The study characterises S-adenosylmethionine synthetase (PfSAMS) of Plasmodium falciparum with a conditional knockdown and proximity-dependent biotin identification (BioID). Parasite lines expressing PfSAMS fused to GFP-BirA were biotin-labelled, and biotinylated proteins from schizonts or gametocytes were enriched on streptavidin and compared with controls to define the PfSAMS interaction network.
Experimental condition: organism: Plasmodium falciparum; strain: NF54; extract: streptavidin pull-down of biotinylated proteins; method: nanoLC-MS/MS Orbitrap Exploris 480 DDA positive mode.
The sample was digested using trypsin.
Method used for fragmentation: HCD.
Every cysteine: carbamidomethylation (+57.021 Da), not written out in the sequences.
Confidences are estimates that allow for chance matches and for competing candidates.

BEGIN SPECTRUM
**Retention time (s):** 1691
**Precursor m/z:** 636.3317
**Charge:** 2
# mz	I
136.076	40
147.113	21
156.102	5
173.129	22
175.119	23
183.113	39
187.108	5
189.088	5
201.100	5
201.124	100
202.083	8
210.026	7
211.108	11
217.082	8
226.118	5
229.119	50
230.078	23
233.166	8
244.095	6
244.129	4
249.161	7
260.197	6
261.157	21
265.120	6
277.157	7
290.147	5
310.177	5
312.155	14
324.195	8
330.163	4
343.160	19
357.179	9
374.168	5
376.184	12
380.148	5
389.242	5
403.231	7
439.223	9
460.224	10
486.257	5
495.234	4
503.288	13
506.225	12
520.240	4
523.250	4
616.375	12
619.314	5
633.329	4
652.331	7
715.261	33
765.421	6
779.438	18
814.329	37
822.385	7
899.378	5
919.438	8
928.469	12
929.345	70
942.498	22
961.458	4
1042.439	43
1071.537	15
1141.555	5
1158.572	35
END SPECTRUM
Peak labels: immonium Y (136.076) | y1 (147.113) | a2 (173.129) | b2-H2O (183.113) | b2 (201.124) | y2 (260.197) | b3-H2O (312.155) | b3 (330.163) | int(LNE) (357.179) | int(SEY) (380.148) | y3 (389.242) | y4-NH3 (486.257) | y4 (503.288) | int(YLNE) (520.240) | y5 (616.375) | y6 (779.438) | y7 (942.498) | y8 (1071.537) | y9-NH3 (1141.555) | y9 (1158.572)
Proposed sequence: ISEYYLNEIK, 99%
PTMs: none
Chemical formula: C59H90N12O19
Monoisotopic mass: 1270.6445 Da
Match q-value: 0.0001
Stretches of unproven order: none